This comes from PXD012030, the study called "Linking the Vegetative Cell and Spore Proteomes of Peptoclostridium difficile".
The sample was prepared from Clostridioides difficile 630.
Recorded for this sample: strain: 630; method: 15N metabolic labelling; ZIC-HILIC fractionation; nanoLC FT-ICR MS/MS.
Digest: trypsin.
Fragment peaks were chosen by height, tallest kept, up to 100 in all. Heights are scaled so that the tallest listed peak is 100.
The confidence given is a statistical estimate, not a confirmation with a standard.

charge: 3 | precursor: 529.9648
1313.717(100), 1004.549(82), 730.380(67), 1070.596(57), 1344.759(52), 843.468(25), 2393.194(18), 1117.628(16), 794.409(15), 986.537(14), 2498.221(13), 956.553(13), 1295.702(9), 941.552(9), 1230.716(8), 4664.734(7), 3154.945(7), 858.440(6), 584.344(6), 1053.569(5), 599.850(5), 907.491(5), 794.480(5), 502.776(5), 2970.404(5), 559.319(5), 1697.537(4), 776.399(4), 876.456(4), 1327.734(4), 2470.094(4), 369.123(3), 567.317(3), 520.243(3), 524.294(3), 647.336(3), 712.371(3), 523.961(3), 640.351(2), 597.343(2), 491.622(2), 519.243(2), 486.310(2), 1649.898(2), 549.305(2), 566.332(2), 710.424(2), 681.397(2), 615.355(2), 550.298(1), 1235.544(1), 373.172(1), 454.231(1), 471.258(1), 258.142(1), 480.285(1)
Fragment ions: 373.172 -> y3-NH3 | 454.231 -> b4-NH3 | 471.258 -> b4 | 486.310 -> int(PLFK) | 491.622 -> y12 3+ | 502.776 -> y8 2+ | 519.243 -> y4 | 520.243 -> int(FKED) | 523.961 -> precursor-H2O 3+ | 524.294 -> precursor-NH3 3+ | 559.319 -> y9 2+ | 566.332 -> b5-H2O | 567.317 -> b5-NH3 | 584.344 -> b5 | 599.850 -> b10 2+ | 615.355 -> int(PLFKE) | 647.336 -> y5 | 681.397 -> b6 | 730.380 -> int(PLFKED) | 776.399 -> y6-H2O | 794.409 -> y6 | 794.480 -> b7 | 907.491 -> y7 | 941.552 -> b8 | 986.537 -> y8-H2O | 1004.549 -> y8 | 1117.628 -> y9 | 1230.716 -> y10 | 1295.702 -> b11-H2O | 1313.717 -> b11 | 1327.734 -> y11-NH3 | 1344.759 -> y11
Best candidate: DKNILPLFKEDQK, 0.99
Molecular formula: C72H118N18O22 | Precursor error: +3.6 ppm | Intensity explained: 70% | Bond coverage: 11 of 12 | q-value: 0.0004 | Stretches of unproven order: Q12-K13